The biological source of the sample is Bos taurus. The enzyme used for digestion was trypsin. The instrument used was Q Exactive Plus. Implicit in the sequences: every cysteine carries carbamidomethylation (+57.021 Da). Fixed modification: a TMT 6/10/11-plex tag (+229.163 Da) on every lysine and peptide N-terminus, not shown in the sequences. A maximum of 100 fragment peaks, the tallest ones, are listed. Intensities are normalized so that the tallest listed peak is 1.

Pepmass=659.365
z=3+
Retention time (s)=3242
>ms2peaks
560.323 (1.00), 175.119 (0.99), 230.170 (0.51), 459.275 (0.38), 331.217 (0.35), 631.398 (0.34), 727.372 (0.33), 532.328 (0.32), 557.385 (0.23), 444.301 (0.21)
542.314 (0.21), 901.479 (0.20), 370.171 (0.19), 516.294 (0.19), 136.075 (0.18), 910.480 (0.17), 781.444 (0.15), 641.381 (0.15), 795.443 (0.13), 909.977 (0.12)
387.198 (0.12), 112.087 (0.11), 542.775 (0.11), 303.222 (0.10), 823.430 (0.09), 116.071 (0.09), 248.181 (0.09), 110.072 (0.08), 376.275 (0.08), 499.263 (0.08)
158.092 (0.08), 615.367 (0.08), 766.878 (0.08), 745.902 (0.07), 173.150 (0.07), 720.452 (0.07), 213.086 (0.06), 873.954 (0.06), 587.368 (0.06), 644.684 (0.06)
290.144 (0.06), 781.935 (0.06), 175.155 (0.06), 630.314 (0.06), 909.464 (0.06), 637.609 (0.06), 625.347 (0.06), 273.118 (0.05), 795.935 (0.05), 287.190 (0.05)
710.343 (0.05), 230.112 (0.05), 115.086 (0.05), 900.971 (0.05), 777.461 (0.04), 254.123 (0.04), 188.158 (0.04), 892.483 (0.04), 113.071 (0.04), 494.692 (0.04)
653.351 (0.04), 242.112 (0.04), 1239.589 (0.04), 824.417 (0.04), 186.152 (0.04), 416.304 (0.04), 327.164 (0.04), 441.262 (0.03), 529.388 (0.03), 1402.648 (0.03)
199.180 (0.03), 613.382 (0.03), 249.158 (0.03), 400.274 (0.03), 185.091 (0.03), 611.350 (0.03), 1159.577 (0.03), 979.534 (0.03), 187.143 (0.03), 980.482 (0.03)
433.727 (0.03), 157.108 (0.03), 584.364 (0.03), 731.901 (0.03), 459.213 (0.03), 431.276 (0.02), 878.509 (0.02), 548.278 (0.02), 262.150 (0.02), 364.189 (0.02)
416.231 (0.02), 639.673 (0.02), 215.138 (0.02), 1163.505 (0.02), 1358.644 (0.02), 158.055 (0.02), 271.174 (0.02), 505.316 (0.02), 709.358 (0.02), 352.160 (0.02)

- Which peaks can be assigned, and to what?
  175.12 y1 +R, 290.14 y2 +D, 387.20 y3 +P, 630.31 y6 +SGV, 727.37 y7 +P, 364.19 y7(2+), 499.26 y9(2+) +NR, 710.34 y13(2+), 823.43 y15(2+) +II, 331.22 b1 +T, 444.30 b2 +I, 557.39 b3 +I, 720.45 b4 +Y, 777.46 b5 +G, 878.51 b6 +T, 625.35 b9(2+) +TNR, 745.90 b12(2+) +PSG, 795.44 b13(2+) +V, 901.48 b15(2+) +PD, 157.11 y1-H2O, 158.09 y1-NH3, 273.12 y2-NH3, 370.17 y3-NH3, 709.36 y7-H2O, 433.73 y8-NH3(2+), 980.48 y9-NH3, 1239.59 y12-NH3, 1402.65 y13-NH3, 892.48 b15-H2O(2+), 303.22 a1, 416.30 a2, 529.39 a3, 653.35 parent-H2O(3+), 185.09 int(PS), 213.09 int(PD), 242.11 int(PSG), 112.09 immonium R-NH3, 136.08 immonium Y, 230.17 intact tag

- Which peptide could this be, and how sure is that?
  TIIYGTTNRPSGVPDR
Confidence in the match: very strong

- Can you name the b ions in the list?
  b1, b2, b3, b4, b5, b6, b9, b12, b13 and b15.

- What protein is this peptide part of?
  Ig lamda chain variable region (A0A6B9SED3), residues 49 to 64.

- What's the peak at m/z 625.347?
  What appears at m/z 625.347 is b9(2+), namely the first 9 residues (TIIYGTTNR), charge 2+.

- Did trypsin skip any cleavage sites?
  It has none.